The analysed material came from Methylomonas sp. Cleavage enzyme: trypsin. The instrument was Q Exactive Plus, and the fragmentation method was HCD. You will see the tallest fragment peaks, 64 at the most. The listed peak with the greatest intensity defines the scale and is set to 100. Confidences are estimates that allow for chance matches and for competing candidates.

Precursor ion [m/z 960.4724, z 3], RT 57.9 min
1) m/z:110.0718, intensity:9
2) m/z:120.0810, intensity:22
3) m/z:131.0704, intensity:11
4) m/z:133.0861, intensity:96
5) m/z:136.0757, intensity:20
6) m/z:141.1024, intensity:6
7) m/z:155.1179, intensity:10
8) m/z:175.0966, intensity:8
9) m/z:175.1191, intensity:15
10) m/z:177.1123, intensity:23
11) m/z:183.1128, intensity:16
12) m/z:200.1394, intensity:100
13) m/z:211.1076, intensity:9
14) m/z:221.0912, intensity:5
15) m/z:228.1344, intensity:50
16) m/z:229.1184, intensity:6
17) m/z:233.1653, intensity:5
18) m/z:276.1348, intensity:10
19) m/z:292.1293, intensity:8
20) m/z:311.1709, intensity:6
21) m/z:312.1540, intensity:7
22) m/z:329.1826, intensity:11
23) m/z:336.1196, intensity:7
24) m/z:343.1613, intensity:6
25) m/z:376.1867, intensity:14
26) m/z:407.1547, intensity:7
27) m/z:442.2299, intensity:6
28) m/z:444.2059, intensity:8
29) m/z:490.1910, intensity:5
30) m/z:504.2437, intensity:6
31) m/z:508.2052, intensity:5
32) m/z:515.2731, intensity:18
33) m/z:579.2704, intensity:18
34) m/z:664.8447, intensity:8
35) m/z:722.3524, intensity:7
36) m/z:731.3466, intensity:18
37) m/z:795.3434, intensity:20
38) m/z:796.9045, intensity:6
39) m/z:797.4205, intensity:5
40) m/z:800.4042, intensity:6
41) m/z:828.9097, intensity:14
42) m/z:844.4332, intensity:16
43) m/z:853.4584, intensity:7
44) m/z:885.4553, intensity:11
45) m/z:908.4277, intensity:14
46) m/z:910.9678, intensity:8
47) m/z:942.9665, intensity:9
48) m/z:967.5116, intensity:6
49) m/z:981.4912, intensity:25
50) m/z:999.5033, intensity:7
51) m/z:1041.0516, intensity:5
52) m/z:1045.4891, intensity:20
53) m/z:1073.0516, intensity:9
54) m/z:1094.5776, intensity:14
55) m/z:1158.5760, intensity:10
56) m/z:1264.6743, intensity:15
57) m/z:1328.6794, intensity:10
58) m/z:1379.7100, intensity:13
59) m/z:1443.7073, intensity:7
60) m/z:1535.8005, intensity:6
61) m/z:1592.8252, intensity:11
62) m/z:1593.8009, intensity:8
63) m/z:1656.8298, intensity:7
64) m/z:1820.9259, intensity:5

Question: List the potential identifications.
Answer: NLTDYGAFIDLGGVDGLLHITDM(ox)AWR, 95%

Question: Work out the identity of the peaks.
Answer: 200.1394 a2+; 228.1344 b2+; 981.4912 y8-CH4SO+; 120.0810 imm. F; 1045.4891 y8+; 795.3434 y6+; 136.0757 imm. Y; 731.3466 y6-CH4SO+; 579.2704 y4+; 515.2731 y4-CH4SO+; 844.4332 y7-CH4SO+; 175.1191 y1+; 1264.6743 y11-CH4SO+; 908.4277 y7+; 376.1867 internal-FID; 828.9097 y15++; 1094.5776 y9-CH4SO+; 1379.7100 y12-CH4SO+; 1592.8252 y15-CH4SO+; 885.4553 y16++; 329.1826 b3+; 1158.5760 y9+; 276.1348 internal-GAF; 1328.6794 y11+; 942.9665 y17++; 1073.0516 y19++; 211.1076 b2-NH3+; 110.0718 imm. H; 292.1293 internal-YGA; 444.2059 b4+; 910.9678 y17-CH4SO++; 664.8447 y11++; 407.1547 internal-DYGA; 853.4584 y16-CH4SO++; 722.3524 y12++; 312.1540 b3-NH3+; 1656.8298 y15+; 336.1196 internal-DYG; 999.5033 y18++; 1443.7073 y12+; 343.1613 internal-DLGG; 1535.8005 y14-CH4SO+; 967.5116 y18-CH4SO++; 800.4042 y14++; 229.1184 internal-ID; 311.1709 b3-H2O+; 1820.9259 y17-CH4SO+; 1041.0516 y19-CH4SO++; 221.0912 internal-YG